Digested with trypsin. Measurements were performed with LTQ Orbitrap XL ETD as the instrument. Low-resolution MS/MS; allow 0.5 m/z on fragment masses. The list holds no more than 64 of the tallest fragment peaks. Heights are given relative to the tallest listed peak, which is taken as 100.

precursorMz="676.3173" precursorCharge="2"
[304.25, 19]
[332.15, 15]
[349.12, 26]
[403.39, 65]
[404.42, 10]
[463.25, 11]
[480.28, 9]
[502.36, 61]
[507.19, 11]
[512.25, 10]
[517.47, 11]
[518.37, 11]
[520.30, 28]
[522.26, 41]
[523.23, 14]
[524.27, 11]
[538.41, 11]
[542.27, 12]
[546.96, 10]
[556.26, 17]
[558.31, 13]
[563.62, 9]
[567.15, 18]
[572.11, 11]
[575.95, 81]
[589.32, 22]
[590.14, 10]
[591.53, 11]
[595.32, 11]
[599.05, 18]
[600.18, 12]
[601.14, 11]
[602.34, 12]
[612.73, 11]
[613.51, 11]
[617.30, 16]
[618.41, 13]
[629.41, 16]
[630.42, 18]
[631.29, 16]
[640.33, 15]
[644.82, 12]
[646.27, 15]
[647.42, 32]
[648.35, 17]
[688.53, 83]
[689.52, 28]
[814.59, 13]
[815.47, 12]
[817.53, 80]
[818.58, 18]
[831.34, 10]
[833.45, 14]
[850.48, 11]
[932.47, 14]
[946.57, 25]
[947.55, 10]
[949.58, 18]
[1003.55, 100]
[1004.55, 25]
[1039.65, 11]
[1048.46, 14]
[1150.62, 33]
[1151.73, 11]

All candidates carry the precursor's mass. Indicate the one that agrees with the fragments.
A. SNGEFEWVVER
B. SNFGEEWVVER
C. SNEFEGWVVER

Answer: B, SNFGEEWVVER. In terms of matched b and y ions, the counts are 11 for A, 13 for B and 9 for C.

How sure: 0.99
Peak identities: y2 at 304.25 | b3-NH3 at 332.15 | b3 at 349.12 | y3 at 403.39 | y3 isotope at 404.42 | y4 at 502.36 | y9++ at 575.95 | b6-H2O at 646.27 | y5 at 688.53 | y5 isotope at 689.52 | y6 at 817.53 | y6 isotope at 818.58 | b7 at 850.48 | b8-NH3 at 932.47 | y7 at 946.57 | y7 isotope at 947.55 | b8 at 949.58 | y8 at 1003.55 | y8 isotope at 1004.55 | b9 at 1048.46 | y9 at 1150.62 | y9 isotope at 1151.73